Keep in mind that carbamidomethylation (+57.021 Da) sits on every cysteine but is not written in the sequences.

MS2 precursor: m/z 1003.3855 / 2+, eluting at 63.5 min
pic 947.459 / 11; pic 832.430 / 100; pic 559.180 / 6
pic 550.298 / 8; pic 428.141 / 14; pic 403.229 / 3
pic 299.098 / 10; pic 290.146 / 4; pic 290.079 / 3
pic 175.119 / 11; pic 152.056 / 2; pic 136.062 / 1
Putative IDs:
1. S[+79.9663]DNEMCELDPGQFIDR 99%
Modifications: phosphorylation on S1 | Molecular formula: C78H121N22O34PS2 | Mass error: -1.5 ppm | Bond coverage: 6 of 15 | Organism: Homo sapiens | Observed mass: 2004.756 Da | Residues the ladder does not order: S1-L8, P10-Q12
Peaks accounted for: 175.119 is y1; 290.146 is y2; 403.229 is y3; 550.298 is y4; 832.430 is y7; 947.459 is y8; 299.098 is b3-H3PO4; 428.141 is b4-H3PO4; 559.180 is b5-H3PO4; 290.079 is internal CE

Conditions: Sampled organism(s): Homo sapiens. Experimental condition: material: cancer cell line. Digestion enzyme: trypsin. The instrument in this experiment was Q Exactive Plus.